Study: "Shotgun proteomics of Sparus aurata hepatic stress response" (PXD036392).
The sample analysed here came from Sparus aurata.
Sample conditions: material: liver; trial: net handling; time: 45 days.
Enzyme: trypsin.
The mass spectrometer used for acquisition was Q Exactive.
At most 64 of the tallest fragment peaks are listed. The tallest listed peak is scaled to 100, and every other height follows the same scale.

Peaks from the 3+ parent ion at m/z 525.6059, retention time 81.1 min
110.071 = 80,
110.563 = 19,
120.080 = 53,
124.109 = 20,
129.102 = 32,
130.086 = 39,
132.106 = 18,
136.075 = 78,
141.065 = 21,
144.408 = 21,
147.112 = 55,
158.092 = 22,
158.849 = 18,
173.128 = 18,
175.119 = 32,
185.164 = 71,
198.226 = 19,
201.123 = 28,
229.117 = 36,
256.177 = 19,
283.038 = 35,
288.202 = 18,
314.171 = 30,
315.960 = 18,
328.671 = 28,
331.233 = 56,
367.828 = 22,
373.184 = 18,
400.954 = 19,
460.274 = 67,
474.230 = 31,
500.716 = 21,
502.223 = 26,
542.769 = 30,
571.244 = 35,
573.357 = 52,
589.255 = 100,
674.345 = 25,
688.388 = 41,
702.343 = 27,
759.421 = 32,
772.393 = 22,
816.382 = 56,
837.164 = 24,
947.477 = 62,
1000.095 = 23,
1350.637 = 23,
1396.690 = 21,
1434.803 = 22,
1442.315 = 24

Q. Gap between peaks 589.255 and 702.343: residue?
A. Observed difference: 113.088. Matching residue: leucine or isoleucine (L/I). Residue mass: 113.084.

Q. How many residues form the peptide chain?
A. Peptide length = 14 residues.

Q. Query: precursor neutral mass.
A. 1573.796 Da, the result of (m/z minus 1.00728) times 3.

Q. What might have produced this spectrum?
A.
- DTRESLNADLEALK	99%

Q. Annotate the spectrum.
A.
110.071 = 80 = unknown,
110.563 = 19 = unknown,
120.080 = 53 = unknown,
124.109 = 20 = unknown,
129.102 = 32 = y1-H2O,
130.086 = 39 = y1-NH3,
132.106 = 18 = unknown,
136.075 = 78 = unknown,
141.065 = 21 = unknown,
144.408 = 21 = unknown,
147.112 = 55 = y1,
158.092 = 22 = unknown,
158.849 = 18 = unknown,
173.128 = 18 = unknown,
175.119 = 32 = unknown,
185.164 = 71 = unknown,
198.226 = 19 = unknown,
201.123 = 28 = unknown,
229.117 = 36 = unknown,
256.177 = 19 = unknown,
283.038 = 35 = unknown,
288.202 = 18 = unknown,
314.171 = 30 = internal LEA,
315.960 = 18 = unknown,
328.671 = 28 = unknown,
331.233 = 56 = y3,
367.828 = 22 = unknown,
373.184 = 18 = b3,
400.954 = 19 = unknown,
460.274 = 67 = y4,
474.230 = 31 = a4,
500.716 = 21 = unknown,
502.223 = 26 = b4,
542.769 = 30 = unknown,
571.244 = 35 = b5-H2O,
573.357 = 52 = y5,
589.255 = 100 = b5,
674.345 = 25 = a6,
688.388 = 41 = y6,
702.343 = 27 = b6,
759.421 = 32 = y7,
772.393 = 22 = unknown,
816.382 = 56 = b7,
837.164 = 24 = unknown,
947.477 = 62 = unknown,
1000.095 = 23 = unknown,
1350.637 = 23 = unknown,
1396.690 = 21 = unknown,
1434.803 = 22 = unknown,
1442.315 = 24 = unknown